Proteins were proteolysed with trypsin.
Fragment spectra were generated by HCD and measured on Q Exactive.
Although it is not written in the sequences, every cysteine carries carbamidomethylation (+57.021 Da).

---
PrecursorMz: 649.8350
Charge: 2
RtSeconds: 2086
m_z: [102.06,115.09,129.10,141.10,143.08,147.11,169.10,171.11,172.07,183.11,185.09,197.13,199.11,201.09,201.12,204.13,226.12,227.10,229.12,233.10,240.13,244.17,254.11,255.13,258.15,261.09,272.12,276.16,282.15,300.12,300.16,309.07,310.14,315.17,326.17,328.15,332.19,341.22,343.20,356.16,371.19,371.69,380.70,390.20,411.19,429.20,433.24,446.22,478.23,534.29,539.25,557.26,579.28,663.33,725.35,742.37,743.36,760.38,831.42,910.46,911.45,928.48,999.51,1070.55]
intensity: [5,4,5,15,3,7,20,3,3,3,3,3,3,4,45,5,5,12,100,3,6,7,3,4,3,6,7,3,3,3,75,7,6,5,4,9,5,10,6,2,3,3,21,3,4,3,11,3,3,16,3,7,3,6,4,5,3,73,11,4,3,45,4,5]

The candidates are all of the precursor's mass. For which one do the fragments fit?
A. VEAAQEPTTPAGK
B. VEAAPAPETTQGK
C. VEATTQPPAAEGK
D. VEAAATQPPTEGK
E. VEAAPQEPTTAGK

B, that is, VEAAPAPETTQGK. For the b and y ions, the match counts are 9 for A, 15 for B, 6 for C, 8 for D and 10 for E.

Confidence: 0.99
Matched peaks:
immonium E	102.06
internal-AA-CO	115.09
y1-H2O+	129.10
internal-AP-CO	141.10
internal-AA	143.08
y1+	147.11
internal-AP	169.10
internal-PE-CO	199.11
internal-EA	201.09
a2+	201.12
y2+	204.13
internal-PE	227.10
b2+	229.12
internal-AAP	240.13
internal-EAA-H2O	254.11
internal-EAA	272.12
b3-H2O+	282.15
b3+	300.16
internal-PET-H2O	310.14
y3-NH3+	315.17
internal-PET	328.15
y3+	332.19
a4+	343.20
b4+	371.19
y7-H2O++	371.69
y7++	380.70
internal-PETT	429.20
y4+	433.24
y5+	534.29
internal-PETTQ	557.26
y6+	663.33
y7-H2O+	742.37
y7-NH3+	743.36
y7+	760.38
y8+	831.42
y9-H2O+	910.46
y9-NH3+	911.45
y9+	928.48
y10+	999.51
y11+	1070.55